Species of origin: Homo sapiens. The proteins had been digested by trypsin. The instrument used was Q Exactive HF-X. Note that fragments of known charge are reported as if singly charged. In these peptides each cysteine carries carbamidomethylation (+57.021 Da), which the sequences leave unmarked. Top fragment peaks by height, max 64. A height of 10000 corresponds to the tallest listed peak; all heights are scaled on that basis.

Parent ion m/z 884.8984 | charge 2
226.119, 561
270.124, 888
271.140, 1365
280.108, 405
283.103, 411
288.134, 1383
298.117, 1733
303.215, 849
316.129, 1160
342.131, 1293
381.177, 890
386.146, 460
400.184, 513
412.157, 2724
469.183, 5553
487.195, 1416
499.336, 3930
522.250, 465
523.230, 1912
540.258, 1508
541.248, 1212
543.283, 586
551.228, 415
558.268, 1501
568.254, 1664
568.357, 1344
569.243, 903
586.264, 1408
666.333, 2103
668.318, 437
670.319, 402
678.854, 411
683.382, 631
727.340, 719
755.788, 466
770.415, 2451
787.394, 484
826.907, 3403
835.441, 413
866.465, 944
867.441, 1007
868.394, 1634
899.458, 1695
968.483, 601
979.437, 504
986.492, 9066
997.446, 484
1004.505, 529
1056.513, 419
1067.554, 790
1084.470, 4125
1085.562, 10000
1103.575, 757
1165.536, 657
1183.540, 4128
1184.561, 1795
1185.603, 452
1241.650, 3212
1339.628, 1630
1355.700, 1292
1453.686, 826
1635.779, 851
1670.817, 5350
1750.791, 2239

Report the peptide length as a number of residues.
15 residues.

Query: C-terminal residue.
R, arginine.

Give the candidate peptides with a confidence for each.
EWNGVVSESDS[Phospho]PVKR 0.99

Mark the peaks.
[(271.14, "int(NGV)"), (288.13, "a2"), (298.12, "b2-H2O"), (303.22, "y2"), (316.13, "b2"), (469.18, "b4-H2O"), (487.20, "b4"), (499.34, "y4"), (543.28, "y10-H3PO4²⁺"), (558.27, "a5"), (568.25, "b5-H2O"), (568.36, "y5-H3PO4"), (586.26, "b5"), (666.33, "y5"), (670.32, "y12²⁺"), (683.38, "y6-H3PO4"), (727.34, "y13²⁺"), (770.42, "y7-H3PO4"), (868.39, "y7"), (899.46, "y8-H3PO4"), (986.49, "y9-H3PO4"), (997.45, "y8"), (1084.47, "y9"), (1085.56, "y10-H3PO4"), (1165.54, "y10-H2O"), (1183.54, "y10"), (1184.56, "y10+i"), (1241.65, "y12-H3PO4"), (1339.63, "y12"), (1355.70, "y13-H3PO4")]

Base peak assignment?
The ion y10-H3PO4 gives the peak at m/z 1085.562; it corresponds to the last 10 residues (VSESDSPVKR), charge 1+ after loss of phosphoric acid.

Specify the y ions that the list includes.
y2, y4, y5, y7, y8, y9, y10, y12 and y13.

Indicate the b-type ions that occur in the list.
b2, b4 and b5.